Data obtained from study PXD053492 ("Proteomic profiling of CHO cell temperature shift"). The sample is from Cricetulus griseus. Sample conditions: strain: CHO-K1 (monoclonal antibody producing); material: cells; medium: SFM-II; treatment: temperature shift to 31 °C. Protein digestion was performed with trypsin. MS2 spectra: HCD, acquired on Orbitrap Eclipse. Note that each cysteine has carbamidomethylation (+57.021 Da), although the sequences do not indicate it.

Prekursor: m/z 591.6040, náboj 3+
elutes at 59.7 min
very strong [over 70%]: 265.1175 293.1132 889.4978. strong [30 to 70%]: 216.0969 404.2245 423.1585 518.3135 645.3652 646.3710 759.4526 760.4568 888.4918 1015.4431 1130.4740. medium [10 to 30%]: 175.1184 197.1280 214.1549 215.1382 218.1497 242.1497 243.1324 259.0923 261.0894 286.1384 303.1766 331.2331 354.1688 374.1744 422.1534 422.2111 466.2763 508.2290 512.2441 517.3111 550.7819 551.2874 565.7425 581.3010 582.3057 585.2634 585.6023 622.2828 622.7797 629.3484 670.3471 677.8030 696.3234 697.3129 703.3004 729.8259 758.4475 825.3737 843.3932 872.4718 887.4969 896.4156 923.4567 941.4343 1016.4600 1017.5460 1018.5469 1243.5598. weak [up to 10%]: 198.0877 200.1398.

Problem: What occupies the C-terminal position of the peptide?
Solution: That is arginine (R).

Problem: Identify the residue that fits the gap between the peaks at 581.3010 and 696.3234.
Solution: Subtraction gives 115.0224, which matches the residue mass of aspartate (D) (115.0269).

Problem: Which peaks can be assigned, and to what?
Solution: 175.12 = y1 +R; 466.28 = y3 +YK; 581.30 = y4 +D; 696.32 = y5 +D; 843.39 = y6 +F; 1015.44 = y8 +GD; 508.23 = y8^2; 1130.47 = y9 +D; 565.74 = y9^2; 1243.56 = y10 +I; 622.28 = y10^2; 729.83 = y12^2 +SQ; 216.10 = b2 +QS; 825.37 = y6-H2O; 677.80 = y11-NH3^2; 198.09 = b2-H2O; 512.24 = b5-H2O; 585.60 = p-H2O^3; 286.14 = int(IDG); 622.78 = y10^2 iso1

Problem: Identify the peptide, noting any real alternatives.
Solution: QSVSQIDGDFDDYKR
Confidence: near certain

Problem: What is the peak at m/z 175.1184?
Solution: The peak at m/z 175.1184 is assigned to y1, which represents the last residue (R), charge 1+.

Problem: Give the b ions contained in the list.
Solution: b2.

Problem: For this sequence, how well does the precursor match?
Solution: From the calculated m/z, 591.6077, an error of -6.3 ppm follows.